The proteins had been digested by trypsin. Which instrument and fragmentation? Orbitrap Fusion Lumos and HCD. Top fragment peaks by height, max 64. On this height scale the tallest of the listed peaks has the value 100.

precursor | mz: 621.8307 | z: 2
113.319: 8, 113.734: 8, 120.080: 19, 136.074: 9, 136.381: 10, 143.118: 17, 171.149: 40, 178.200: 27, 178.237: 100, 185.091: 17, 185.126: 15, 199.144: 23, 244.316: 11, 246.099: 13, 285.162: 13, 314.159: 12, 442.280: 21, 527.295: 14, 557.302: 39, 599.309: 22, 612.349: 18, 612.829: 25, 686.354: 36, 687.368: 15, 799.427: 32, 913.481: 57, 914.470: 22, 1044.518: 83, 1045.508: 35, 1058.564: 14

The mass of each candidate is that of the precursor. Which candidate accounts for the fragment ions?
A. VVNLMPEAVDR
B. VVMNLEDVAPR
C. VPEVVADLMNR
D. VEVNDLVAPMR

Answer: B

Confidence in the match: confident, 99%
Ion assignments: [(171.149, "a2"), (199.144, "b2"), (442.280, "y4"), (557.302, "b5"), (612.829, "prec-H2O 2+"), (686.354, "b6"), (799.427, "y7"), (913.481, "y8"), (1044.518, "y9")]